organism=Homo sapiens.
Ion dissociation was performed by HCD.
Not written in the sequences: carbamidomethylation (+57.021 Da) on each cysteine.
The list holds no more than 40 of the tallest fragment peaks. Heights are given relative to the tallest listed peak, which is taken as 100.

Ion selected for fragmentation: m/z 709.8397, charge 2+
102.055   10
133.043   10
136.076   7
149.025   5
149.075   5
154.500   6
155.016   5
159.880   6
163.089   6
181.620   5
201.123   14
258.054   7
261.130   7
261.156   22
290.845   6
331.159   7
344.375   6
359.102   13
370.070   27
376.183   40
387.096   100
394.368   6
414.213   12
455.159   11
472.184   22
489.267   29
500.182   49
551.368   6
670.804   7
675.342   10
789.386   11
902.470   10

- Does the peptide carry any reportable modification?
  No, there is none to report.

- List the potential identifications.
  1. CNEIINWLDKN	0.99

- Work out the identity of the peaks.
  b3-NH3 387.096, b4-NH3 500.182, y3 376.183, y4 489.267, y2 261.156, internal-INW 414.213, y6 789.386, E immonium 102.055, y5 675.342, a1 133.043, y7 902.470, b2-NH3 258.054

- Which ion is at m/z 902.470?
  The peak at m/z 902.470 comes from y7, that is, the last 7 residues (INWLDKN), charge 1+.

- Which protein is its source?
  Heat shock cognate 71 kDa protein (HSPA8, P11142), residues 574 to 584.